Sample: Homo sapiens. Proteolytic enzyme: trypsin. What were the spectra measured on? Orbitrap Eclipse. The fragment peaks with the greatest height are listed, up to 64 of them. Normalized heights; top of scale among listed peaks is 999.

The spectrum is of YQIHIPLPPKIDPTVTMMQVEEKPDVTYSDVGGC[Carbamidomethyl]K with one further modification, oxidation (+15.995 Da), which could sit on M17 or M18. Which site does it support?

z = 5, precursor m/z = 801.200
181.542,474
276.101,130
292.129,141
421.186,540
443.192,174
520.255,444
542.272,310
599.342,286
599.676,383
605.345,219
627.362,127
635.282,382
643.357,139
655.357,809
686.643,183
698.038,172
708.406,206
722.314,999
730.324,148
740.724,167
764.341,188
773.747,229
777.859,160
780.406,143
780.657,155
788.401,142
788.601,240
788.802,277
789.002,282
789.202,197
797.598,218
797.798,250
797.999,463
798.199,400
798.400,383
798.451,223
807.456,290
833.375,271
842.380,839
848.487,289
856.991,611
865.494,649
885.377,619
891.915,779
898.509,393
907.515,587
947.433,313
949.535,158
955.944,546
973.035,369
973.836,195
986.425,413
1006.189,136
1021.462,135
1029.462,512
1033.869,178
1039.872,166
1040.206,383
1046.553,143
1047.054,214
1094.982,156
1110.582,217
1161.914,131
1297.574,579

Result: site M18, YQIHIPLPPKIDPTVTMM[Oxidation]QVEEKPDVTYSDVGGC[Carbamidomethyl]K. ion(s): y18+++ at 686.643, b17++ at 973.035 and y18++ at 1029.462 | fits: M18 | does not fit: M17.

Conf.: 95%
Lower-ranked matches: YQIHIPLPPKIDPTVTM[Oxidation]MQVEEKPDVTYSDVGGC[Carbamidomethyl]K [5%]
Matched peaks under the best match: [(276.10, "M[Oxidation]Q internal"), (292.13, "b2"), (421.19, "y4"), (443.19, "y8++"), (520.26, "y5"), (542.27, "b4"), (605.35, "b16+++"), (627.36, "a5"), (635.28, "y6"), (655.36, "b5"), (686.64, "y18+++"), (698.04, "b18+++"), (708.41, "b12++"), (722.31, "y7"), (730.32, "y19+++"), (740.72, "b19+++"), (773.75, "b20+++"), (777.86, "y14++"), (788.40, "prec-CH4SO^5"), (788.60, "prec-CH4SO^5 13C"), (788.80, "prec-CH4SO^5 13C2"), (789.00, "prec-CH4SO^5 13C3"), (797.60, "prec-H2O^5"), (797.80, "prec-NH3^5"), (798.00, "prec-NH3^5 13C"), (798.20, "prec-NH3^5 13C2"), (798.40, "prec-NH3^5 13C3"), (798.45, "b14-H2O++"), (807.46, "b14++"), (833.38, "y15-H2O++"), (842.38, "y15++"), (856.99, "b15++"), (865.49, "b7"), (885.38, "y8"), (891.92, "y16++"), (898.51, "b16-H2O++"), (907.52, "b16++"), (947.43, "y17-NH3++"), (955.94, "y17++"), (973.04, "b17++"), (986.43, "y9"), (1006.19, "b26+++"), (1029.46, "y18++"), (1039.87, "b27+++"), (1040.21, "b27+++ 13C"), (1046.55, "b18++"), (1047.05, "b18++ 13C"), (1094.98, "y19++"), (1110.58, "b19++"), (1297.57, "y12")]